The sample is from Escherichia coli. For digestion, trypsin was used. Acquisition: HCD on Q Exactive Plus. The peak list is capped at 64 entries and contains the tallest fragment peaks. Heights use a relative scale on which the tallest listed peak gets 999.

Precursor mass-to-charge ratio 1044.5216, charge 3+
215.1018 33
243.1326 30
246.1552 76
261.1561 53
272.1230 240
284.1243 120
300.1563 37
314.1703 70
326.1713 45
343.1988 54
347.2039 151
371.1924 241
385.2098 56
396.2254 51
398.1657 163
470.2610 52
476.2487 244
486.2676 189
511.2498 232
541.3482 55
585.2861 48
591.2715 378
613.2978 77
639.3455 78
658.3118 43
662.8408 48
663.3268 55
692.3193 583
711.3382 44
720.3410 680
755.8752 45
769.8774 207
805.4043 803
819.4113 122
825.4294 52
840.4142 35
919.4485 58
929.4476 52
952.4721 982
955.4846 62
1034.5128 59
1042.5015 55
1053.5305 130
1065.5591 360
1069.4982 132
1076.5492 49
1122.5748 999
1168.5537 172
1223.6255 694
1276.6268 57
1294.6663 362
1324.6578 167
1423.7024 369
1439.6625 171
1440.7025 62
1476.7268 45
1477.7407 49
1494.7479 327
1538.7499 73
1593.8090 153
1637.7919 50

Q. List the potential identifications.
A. DPANLKWDEVGVDVVAEATGLFLTDETAR [99%]

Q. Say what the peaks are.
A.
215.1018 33 int(VD)
243.1326 30 unknown
246.1552 76 y2
261.1561 53 unknown
272.1230 240 int(GVD)
284.1243 120 b3
300.1563 37 int(VAE)
314.1703 70 int(VDV)
326.1713 45 unknown
343.1988 54 int(ATGL)
347.2039 151 y3
371.1924 241 int(VGVD)
385.2098 56 int(EVGV)
396.2254 51 int(PANL)
398.1657 163 b4
470.2610 52 unknown
476.2487 244 y4
486.2676 189 unknown
511.2498 232 b5
541.3482 55 unknown
585.2861 48 unknown
591.2715 378 y5
613.2978 77 b11++
639.3455 78 b6
658.3118 43 unknown
662.8408 48 unknown
663.3268 55 unknown
692.3193 583 y6
711.3382 44 b13-H2O++
720.3410 680 b13++
755.8752 45 unknown
769.8774 207 b14++
805.4043 803 y7
819.4113 122 b15++
825.4294 52 b7
840.4142 35 unknown
919.4485 58 b17++
929.4476 52 unknown
952.4721 982 y8
955.4846 62 unknown
1034.5128 59 unknown
1042.5015 55 unknown
1053.5305 130 unknown
1065.5591 360 y9
1069.4982 132 b9
1076.5492 49 unknown
1122.5748 999 y10
1168.5537 172 b10
1223.6255 694 y11
1276.6268 57 unknown
1294.6663 362 y12
1324.6578 167 b12
1423.7024 369 y13
1439.6625 171 b13
1440.7025 62 unknown
1476.7268 45 y14-H2O
1477.7407 49 y14-H2O 13C
1494.7479 327 y14
1538.7499 73 b14
1593.8090 153 y15
1637.7919 50 b15

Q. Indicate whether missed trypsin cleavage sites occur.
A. Missed cleavage count: 1; located after K6.

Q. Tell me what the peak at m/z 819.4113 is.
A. The ion b15++ accounts for m/z 819.4113: the first 15 residues (DPANLKWDEVGVDVV), charge 2+.